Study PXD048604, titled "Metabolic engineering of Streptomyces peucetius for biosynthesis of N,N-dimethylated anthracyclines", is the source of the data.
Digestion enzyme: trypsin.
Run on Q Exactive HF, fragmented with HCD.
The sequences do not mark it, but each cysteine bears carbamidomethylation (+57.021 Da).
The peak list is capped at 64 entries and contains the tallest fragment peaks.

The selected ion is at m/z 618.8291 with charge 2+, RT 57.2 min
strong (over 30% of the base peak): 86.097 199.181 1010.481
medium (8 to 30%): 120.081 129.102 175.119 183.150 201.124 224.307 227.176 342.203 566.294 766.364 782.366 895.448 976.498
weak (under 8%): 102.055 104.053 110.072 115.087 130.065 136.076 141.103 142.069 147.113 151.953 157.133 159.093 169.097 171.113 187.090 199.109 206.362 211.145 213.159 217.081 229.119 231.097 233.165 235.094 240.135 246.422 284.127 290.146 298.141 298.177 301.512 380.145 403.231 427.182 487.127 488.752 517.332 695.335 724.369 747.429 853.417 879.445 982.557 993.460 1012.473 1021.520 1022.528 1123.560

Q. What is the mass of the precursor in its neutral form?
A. That works out to 1235.644 Da: (m/z − 1.00728) × 2.

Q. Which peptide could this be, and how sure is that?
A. {"ILDLSEYLDR": "99%"}

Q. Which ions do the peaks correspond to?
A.
- 86.10: immonium L/I
- 199.18: a2
- 1010.48: y8
- 175.12: y1
- 782.37: y6
- 342.20: b3
- 895.45: y7
- 227.18: b2
- 566.29: y4
- 201.12: internal LS
- 1123.56: y9
- 695.34: y5
- 136.08: immonium Y
- 229.12: internal LD
- 102.06: immonium E
- 380.15: internal SEY
- 993.46: y8-NH3
- 217.08: internal SE
- 403.23: y3
- 290.15: y2